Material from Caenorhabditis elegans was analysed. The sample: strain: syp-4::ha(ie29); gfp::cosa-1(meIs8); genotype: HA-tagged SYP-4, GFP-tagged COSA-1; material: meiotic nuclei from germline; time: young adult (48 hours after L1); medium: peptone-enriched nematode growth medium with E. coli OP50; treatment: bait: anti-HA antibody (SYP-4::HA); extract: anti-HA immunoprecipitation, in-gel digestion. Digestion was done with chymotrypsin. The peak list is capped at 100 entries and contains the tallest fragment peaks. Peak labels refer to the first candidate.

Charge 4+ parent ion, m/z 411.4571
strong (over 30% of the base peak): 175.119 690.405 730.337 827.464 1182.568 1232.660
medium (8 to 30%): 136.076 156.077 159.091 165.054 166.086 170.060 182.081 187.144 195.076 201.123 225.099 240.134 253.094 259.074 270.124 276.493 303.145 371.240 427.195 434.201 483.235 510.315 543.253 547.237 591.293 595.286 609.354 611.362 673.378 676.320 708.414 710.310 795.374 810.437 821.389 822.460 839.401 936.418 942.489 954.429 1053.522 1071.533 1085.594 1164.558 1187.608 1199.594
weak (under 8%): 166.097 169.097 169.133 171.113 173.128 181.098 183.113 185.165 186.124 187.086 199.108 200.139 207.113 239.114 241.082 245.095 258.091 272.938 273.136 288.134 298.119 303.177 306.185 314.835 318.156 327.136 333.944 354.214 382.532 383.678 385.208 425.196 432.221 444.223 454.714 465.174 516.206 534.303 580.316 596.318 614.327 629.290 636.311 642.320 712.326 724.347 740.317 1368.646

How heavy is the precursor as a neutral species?
It comes to 1641.799 Da, via (m/z − 1.00728) × 4.

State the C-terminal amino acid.
R, that is, arginine.

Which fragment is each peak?
y1: 175.119
y3: 371.240
y3++: 186.124
y5: 690.405
y6: 827.464
y6+++: 276.493
y7: 942.489
y7+++: 314.835
y8: 1071.533
y9: 1199.594
b3: 444.223
y3-NH3: 354.214
y4-NH3: 510.315
y5-NH3: 673.378
y6-NH3: 810.437
y8-H2O: 1053.522
y9-NH3: 1182.568
y9-H2O++: 591.293
y10-NH3: 1368.646
b2-H2O: 240.134
b3-NH3: 427.195
immonium Y: 136.076
immonium W: 159.091

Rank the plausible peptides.
KEWQEDHYRPVR
ID confidence: very strong

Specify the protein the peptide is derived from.
Cytochrome b-c1 complex subunit 1, mitochondrial (ucr-1, P98080), residues 207 to 218.